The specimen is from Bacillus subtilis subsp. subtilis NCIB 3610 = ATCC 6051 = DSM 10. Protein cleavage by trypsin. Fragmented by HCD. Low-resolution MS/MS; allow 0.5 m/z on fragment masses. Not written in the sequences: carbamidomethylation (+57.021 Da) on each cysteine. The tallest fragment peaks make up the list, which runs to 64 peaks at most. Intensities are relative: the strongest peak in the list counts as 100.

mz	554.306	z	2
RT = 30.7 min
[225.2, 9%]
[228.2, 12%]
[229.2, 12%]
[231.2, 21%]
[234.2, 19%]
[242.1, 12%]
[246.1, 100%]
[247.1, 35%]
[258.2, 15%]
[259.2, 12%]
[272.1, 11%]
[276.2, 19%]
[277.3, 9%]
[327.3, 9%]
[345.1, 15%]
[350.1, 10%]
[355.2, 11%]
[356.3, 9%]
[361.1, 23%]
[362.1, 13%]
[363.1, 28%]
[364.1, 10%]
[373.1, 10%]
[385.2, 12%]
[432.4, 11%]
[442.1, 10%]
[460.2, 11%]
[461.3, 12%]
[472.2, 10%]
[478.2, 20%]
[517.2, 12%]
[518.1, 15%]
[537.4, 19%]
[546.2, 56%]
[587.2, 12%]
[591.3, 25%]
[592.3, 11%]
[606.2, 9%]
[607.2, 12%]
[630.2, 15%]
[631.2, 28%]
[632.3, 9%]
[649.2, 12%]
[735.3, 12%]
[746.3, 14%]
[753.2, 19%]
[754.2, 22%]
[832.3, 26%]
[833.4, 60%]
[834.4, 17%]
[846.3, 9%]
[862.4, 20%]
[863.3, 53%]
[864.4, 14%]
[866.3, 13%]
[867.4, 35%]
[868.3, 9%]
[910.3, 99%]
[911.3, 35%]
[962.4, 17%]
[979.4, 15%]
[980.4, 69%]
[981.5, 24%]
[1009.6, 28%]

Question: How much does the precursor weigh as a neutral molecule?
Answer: Neutral mass: 1106.597 Da; formula: (m/z − 1.00728) × 2.

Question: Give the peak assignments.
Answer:
y2 +VK	246.1
y3 +D	361.1
y4 +V	460.2
y5 +G	517.2
y7++ +DL	373.1
y8 +S	832.3
y9 +F	979.4
b2 +KF	276.2
b3 +S	363.1
b4 +D	478.2
b5 +L	591.3
b8 +GVD	862.4
y9-NH3	962.4
b2-H2O	258.2
b3-H2O	345.1
precursor-NH3++	546.2
b5 iso1	592.3

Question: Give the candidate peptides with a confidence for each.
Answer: KFSDLGVDVK [99%]

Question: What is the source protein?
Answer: Uncharacterized protein YqjE (yqjE, P54542), residues 34 to 43.

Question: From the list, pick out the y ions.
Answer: y2, y3, y4, y5, y7, y8 and y9.

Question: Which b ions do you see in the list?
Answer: b2, b3, b4, b5 and b8.